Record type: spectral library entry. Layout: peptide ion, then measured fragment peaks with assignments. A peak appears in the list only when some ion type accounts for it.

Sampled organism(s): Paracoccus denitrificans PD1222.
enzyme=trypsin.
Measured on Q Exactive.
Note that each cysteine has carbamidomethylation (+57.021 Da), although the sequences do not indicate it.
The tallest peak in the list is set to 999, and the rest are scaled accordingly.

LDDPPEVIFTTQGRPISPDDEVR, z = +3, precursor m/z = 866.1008
201.124,"112" (a(2)+)|229.119,"220" (b(2)+)
274.188,"370" (y(2)+)|324.155,"76" (internal PPE)
326.172,"106" (internal PEV)|344.145,"342" (b(3)+)
403.230,"200" (y(3)+)|423.226,"91" (internal PPEV)
518.258,"129" (y(4)+)|730.343,"79" (y(6)+)
751.722,"985" (y(20)+++)|766.357,"79" (b(7)+)
785.896,"88" (y(14)++)|859.427,"377" (y(15)++)
915.977,"556" (y(16)++)|965.500,"216" (y(17)++)
1027.517,"97" (y(9)+)|1078.554,"999" (y(19)++)
1127.078,"522" (y(20)++)
Estimated probability: 99%